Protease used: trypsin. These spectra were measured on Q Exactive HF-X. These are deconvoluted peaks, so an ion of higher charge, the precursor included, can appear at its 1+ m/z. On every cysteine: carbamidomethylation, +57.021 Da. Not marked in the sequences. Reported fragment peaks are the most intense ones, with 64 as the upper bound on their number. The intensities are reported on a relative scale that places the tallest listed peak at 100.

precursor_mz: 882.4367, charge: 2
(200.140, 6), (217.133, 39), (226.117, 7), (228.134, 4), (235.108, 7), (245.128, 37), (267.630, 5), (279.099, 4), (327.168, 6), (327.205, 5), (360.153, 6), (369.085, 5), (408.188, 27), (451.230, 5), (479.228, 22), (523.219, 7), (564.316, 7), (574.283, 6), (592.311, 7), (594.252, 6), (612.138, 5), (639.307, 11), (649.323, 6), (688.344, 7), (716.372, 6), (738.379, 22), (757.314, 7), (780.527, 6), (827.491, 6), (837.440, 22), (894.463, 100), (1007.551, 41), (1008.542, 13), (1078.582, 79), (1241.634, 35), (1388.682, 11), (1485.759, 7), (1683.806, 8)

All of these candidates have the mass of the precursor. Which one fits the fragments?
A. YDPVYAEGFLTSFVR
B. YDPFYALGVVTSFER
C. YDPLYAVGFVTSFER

The answer is B. Matched b and y ions per candidate: 2 for A, 12 for B and 5 for C.

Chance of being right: 99%
Annotation:
217.133: PF-28 internal
235.108: YA internal
245.128: PF internal
279.099: b2
360.153: DPF internal
408.188: PFY internal
451.230: y3
479.228: PFYA internal
523.219: b4
592.311: PFYAL internal
639.307: y5
738.379: y6
757.314: b6
837.440: y7
894.463: y8
1007.551: y9
1078.582: y10
1241.634: y11
1485.759: y13